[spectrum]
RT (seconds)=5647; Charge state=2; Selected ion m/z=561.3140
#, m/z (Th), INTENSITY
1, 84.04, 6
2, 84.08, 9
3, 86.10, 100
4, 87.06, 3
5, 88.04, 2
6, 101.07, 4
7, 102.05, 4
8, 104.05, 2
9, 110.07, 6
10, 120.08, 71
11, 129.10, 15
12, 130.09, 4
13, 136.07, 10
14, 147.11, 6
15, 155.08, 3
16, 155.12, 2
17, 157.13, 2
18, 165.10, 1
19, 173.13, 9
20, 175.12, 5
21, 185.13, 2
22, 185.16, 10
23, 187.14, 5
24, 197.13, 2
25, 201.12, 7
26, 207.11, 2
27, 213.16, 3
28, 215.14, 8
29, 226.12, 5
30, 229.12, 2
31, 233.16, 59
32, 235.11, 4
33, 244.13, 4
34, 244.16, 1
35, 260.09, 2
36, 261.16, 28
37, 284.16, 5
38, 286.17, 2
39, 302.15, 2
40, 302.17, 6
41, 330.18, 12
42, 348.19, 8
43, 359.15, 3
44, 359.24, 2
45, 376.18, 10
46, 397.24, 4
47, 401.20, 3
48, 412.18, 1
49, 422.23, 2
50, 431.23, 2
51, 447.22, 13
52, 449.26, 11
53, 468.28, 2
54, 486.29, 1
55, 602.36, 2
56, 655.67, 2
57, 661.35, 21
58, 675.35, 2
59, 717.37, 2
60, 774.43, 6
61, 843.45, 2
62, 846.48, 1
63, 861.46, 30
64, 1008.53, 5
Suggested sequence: LFSITLADNK
Confidence in the match: 99%
Modifications: none
Elemental formula: C51H84N12O16
Bond coverage: 8 of 9
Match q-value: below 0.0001
From protein: Ig-like domain-containing protein (LOC115579705, A0A671WV35)
Residues: 115-124
Stretches of unproven order: T5-L6
Fragment matches: 147.11 is y_1, 376.18 is y_3, 447.22 is y_4, 661.35 is y_6, 774.43 is y_7, 1008.53 is y_9, 261.16 is b_2, 348.19 is b_3, 861.46 is b_8, 129.10 is y_1-H2O, 130.09 is y_1-NH3, 244.13 is y_2-NH3, 359.15 is y_3-NH3, 422.23 is y_8-H2O++, 330.18 is b_3-H2O, 843.45 is b_8-H2O, 233.16 is a_2, 157.13 is internal LA-CO, 173.13 is internal SI-CO, 185.13 is internal LA, 187.14 is internal IT-CO, 197.13 is internal IT-H2O, 201.12 is internal SI, 207.11 is internal FS-CO, 215.14 is internal IT, 235.11 is internal FS, 284.16 is internal SIT-H2O, 286.17 is internal TLA, 302.17 is internal SIT, 401.20 is internal TLAD, 84.08 is K-NH3 immonium, 86.10 is L/I immonium, 87.06 is N immonium, 88.04 is D immonium, 120.08 is F immonium

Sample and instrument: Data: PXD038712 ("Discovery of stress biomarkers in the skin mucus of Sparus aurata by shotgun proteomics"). Sample source (organism): Sparus aurata. Recorded for this sample: material: skin mucus; treatment: hypoxia. The protease used was trypsin. Mass spectrometer: Q Exactive.